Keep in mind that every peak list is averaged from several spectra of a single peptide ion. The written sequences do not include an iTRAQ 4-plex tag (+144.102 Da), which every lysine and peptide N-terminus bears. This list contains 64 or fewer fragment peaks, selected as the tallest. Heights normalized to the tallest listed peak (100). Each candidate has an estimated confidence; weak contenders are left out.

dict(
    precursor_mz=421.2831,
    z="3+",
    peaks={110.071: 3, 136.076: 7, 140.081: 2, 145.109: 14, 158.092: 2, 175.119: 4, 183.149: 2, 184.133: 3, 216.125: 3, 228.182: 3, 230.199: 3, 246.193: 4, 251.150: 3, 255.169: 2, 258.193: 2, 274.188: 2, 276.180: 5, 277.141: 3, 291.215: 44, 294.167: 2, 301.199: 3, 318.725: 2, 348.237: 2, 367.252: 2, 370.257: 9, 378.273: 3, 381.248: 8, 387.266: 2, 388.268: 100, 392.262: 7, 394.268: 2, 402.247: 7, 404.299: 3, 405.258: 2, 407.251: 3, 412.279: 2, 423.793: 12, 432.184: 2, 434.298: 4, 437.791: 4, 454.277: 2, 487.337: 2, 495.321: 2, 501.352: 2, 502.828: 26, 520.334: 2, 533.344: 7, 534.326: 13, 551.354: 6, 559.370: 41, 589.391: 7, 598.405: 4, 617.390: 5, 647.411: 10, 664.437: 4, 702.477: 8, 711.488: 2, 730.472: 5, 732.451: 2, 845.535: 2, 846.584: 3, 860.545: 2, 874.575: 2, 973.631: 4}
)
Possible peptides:
1. LHRLPIPK - 99%
Modifications: only the fixed ones
Elemental formula: C54[13C]6H104N16[15N]2O11
Monoisotopic mass: 1260.8274 Da
Share of listed intensity explained: 63%
Backbone bonds with an ion: 7 of 7
Order taken from the database: none
Fragment assignments:
mz,ion
388.268,y2+
291.215,y1+
502.828,y7++
145.109,cleaved tag
534.326,b3-NH3+
647.411,b4-NH3+
370.257,y2-H2O+
381.248,b5++
533.344,b3-H2O+
551.354,b3+
276.180,b3++
598.405,y4+
434.298,y6++
437.791,b6++
664.437,b4+
110.071,imm H
846.584,a6+
407.251,int(HRL)
230.199,a1+
711.488,y5+
874.575,b6+
294.167,int(HR)
501.352,y3+
258.193,b1+
274.188,y1-NH3+

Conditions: Biological source: Plasmodium falciparum. Fragmentation = HCD.